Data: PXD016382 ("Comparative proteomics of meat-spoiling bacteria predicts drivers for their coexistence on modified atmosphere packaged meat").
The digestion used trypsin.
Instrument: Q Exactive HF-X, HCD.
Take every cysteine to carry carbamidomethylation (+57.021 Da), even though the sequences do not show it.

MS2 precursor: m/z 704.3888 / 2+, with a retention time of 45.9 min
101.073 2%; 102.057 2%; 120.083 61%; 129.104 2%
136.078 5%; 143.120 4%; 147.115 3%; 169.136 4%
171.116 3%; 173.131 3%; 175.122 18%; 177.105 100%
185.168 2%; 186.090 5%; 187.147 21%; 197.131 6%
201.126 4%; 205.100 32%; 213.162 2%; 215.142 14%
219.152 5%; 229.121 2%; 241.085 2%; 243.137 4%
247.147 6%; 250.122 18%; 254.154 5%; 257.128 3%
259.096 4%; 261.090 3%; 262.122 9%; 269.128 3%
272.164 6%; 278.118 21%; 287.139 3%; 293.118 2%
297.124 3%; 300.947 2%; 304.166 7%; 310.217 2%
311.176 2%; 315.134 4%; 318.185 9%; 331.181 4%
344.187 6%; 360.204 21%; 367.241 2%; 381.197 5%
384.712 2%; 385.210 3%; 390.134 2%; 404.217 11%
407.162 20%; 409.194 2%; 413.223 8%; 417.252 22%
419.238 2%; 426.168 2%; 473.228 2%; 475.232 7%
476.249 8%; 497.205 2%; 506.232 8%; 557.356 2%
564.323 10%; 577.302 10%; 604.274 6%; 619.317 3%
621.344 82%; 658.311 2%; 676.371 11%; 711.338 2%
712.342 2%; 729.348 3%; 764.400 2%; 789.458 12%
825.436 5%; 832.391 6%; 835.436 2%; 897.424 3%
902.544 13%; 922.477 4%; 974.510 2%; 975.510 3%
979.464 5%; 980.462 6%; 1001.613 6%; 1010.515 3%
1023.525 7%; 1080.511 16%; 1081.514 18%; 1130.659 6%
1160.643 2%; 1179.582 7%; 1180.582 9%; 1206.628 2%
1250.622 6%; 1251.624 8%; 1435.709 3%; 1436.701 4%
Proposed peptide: NYEVIIVTGTNGK
Chance of being right: 99%
Molecular formula: C62H102N16O21
Monoisotopic mass: 1406.7405 Da
Mass error: +16.0 ppm
Share of listed intensity explained: 19%
Backbone bonds with an ion: 9 of 12
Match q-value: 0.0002
Observed mass: 1406.763 Da
Residues whose order the peaks leave open: N1-Y2, G9-T10, N11-G12
Fragment ions:
imm. E: 102.057
y1-H2O: 129.104
imm. Y: 136.078
y1: 147.115
a2: 250.122
b2-NH3: 261.090
b2: 278.118
y3: 318.185
b3-NH3: 390.134
b3: 407.162
y5: 476.249
b4: 506.232
y6: 577.302
b5: 619.317
y7: 676.371
y8: 789.458
y9: 902.544
y10: 1001.613
y11: 1130.659